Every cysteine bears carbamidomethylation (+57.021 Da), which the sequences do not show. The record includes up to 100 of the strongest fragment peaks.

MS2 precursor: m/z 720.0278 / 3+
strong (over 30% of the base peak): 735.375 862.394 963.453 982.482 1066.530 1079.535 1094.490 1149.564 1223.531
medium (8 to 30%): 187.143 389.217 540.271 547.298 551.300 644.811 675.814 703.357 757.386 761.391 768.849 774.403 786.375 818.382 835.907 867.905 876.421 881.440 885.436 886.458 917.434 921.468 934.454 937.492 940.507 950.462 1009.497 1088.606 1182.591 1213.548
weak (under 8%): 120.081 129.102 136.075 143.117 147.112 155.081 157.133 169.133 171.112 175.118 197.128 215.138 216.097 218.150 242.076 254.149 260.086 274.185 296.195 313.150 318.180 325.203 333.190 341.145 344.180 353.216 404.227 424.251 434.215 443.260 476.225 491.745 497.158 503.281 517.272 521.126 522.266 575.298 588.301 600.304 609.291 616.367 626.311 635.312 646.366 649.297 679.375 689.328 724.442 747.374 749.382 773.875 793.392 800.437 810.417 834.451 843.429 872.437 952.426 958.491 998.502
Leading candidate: VAGPVVVADHM[Oxidation]GGAAMYELVR
Certainty: very strong
Formula: C94H152N26O28S2 | Precursor error: -4.4 ppm | Precursor neutral mass: 2157.062 Da | Order not shown by the fragments: V1-A2, G3-P4, A8-D9, G13-A14, Y17-L19
Ions assigned:
p++	1079.535
y10	1066.530
b12	1149.564
y15-CH4SO++	786.375
y16++	867.905
y15++	818.382
y17++	917.434
y11	1213.548
y12++	675.814
y14++	768.849
y9	1009.497
y7	881.440
y6	810.417
y1	175.118
y6-NH3	793.392
b12++	575.298
y5	679.375
internal GPV	254.149
Y immonium	136.075
a2	143.117
b2	171.112
y2	274.185
internal PVV	296.195
internal GPVV	353.216
b5	424.251
Likely co-fragmented peptide: TLEMSDDVLCVR (2+), giving b2 215.138, b3 344.180, y3 434.215, y4 547.298, y5 646.366, y6 761.391, y7 876.421, y8 963.453, y9 1094.490, y10 1223.531

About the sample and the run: The sample analysed here came from Polytomella sp. SAG 198.80. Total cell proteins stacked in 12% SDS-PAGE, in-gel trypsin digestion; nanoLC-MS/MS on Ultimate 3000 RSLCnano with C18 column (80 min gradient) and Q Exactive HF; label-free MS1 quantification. The sample: strain: SAG 198.80; material: cells; medium: HBP medium with butyrate (1 gC/L); time: exponential growth phase. Proteins were digested with trypsin. The instrument used was Q Exactive HF.